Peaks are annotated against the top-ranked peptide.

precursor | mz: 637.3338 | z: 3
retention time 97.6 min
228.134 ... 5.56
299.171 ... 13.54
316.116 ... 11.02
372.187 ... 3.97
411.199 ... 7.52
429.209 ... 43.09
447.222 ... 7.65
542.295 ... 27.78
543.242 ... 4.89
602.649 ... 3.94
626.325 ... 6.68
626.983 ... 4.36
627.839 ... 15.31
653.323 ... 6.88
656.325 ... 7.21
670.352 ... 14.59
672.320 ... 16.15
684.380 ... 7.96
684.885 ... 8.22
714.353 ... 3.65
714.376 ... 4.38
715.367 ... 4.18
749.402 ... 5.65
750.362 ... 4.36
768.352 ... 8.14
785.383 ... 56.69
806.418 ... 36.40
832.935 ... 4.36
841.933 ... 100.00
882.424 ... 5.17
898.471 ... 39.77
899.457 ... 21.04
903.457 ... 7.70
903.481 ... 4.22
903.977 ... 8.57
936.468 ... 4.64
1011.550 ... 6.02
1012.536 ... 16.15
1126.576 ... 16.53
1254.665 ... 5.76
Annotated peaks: 841.933 y16^2, 785.383 y8, 429.209 y5, 898.471 y9, 806.418 y15^2, 542.295 y6, 899.457 b8, 1126.576 y11, 1012.536 b9, 627.839 y12^2, 670.352 y7, 299.171 b3, 316.116 int. ADE, 684.885 y13^2+i, 768.352 y8-NH3, 684.380 y13^2, 411.199 y5-H2O, 656.325 b6, 653.323 y7-NH3, 1011.550 y10, 1254.665 y12, 228.134 b2, 882.424 b8-NH3, 543.242 b5, 832.935 y16-H2O^2, 372.187 y4
Call: NLADEIKDLIDQLGE[Dehydrated]GGK
Certainty: 85%
Other contenders: none of these [15%]
Modified residues: dehydration on E15; Matched intensity: 85%; Bond coverage: 12 of 17; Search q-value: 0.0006; Observed mass: 1908.980 Da; Residues whose order the peaks leave open: N1-L2, D4-E5, E15-K18

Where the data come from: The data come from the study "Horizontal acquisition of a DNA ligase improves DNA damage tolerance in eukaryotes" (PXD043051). Source organism: Adineta vaga. Sample details: material: whole animal soluble protein extract. Enzymatic digestion was performed using trypsin. Instrument for these spectra: timsTOF Pro.